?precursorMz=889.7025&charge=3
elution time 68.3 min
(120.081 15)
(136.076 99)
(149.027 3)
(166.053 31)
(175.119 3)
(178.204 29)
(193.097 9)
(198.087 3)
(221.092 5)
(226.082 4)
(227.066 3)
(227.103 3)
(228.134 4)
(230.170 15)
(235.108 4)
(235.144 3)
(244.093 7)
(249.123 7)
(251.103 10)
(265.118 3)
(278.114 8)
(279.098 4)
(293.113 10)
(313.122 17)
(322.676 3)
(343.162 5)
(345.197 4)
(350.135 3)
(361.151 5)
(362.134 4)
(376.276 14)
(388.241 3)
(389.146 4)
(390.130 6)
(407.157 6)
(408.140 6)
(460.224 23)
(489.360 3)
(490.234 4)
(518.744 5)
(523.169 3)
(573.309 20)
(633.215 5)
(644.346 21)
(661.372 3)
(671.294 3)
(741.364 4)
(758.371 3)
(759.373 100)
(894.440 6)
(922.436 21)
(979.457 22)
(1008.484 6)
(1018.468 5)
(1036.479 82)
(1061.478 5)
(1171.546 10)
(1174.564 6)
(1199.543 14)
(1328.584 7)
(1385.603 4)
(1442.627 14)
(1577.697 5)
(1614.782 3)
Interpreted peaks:
166.053 → y1
313.122 → y2
345.197 → b1
460.224 → b2
573.309 → b3
644.346 → b4
759.373 → b5
922.436 → b6
979.457 → b7
1036.479 → b8
1199.543 → b9
1328.584 → b10
1385.603 → b11
1442.627 → b12
249.123 → y2-CH4SO
741.364 → b5-H2O
1018.468 → b8-H2O
894.440 → a6
1008.484 → a8
1171.546 → a9
193.097 → int. YG-CO
221.092 → int. YG
228.134 → int. VQ
244.093 → int. QD
251.103 → int. DY-CO
265.118 → int. YE-CO
278.114 → int. YGG
279.098 → int. DY
293.113 → int. YE
343.162 → int. VQD
350.135 → int. ADY
390.130 → int. DYE-H2O
407.157 → int. QDY
408.140 → int. DYE
523.169 → int. DYED
120.081 → imm(F)
136.076 → imm(Y)
230.170 → cleaved tag
Best candidate: [+229.1629]-DDLADYGGYEGGYVQDYEDFM[+15.9949]
Assignment confidence: very high
Molecular formula: C115[13C]4H160N23[15N]O44S
Calculated mass: 2666.0846 Da
Error: +0.4 ppm
Backbone bonds with an ion: 14 of 20
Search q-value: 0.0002
Stretches of unproven order: Y13-D19

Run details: Sampled organism(s): Mus musculus. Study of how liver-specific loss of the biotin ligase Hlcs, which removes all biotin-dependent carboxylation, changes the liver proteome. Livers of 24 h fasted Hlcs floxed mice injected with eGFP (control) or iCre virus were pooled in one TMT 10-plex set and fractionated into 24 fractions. The sample: run type: fraction series; material: liver; genotype: Hlcs floxed; time: 24 h fasted; tmt mix: eGFP-injected control and iCre-injected Hlcs liver knockout; fraction: 4. Protein digestion was performed with trypsin. Instrument = Orbitrap Fusion Lumos; fragmentation = HCD.